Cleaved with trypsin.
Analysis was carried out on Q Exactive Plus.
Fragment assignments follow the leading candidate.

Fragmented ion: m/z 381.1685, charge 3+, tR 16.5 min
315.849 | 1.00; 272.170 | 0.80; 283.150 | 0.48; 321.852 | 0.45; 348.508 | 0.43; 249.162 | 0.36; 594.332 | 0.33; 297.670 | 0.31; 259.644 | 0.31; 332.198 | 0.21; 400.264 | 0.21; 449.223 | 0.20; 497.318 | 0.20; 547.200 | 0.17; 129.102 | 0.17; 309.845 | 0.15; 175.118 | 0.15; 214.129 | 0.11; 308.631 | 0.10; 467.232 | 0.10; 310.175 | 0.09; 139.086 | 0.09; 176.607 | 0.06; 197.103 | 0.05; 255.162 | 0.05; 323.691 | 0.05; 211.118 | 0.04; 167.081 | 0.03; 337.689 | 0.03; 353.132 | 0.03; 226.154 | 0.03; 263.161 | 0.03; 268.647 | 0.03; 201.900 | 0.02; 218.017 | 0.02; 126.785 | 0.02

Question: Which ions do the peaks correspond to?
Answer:
y1+	175.118
y2+	272.170
y3+	400.264
y4+	497.318
y4++	249.162
b2+	214.129
y6-H3PO4++	332.198
b2-NH3+	197.103
b3-H3PO4+	283.150
b5-H3PO4+	547.200
a3+	353.132
p-H3PO4+++	348.508
internal-PK	226.154

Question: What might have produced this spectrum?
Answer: GRS(ph)PS(ph)PKPR
Assignment confidence: 0.99
Other possibilities: none in contention

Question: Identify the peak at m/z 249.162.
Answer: m/z 249.162 is y4++: the last 4 residues (PKPR), charge 2+.

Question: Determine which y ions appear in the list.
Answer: y1, y2, y3 and y4.

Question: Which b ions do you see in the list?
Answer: b2.

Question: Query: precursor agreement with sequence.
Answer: That is an error of -0.5 ppm, since the calculated m/z is 381.1687.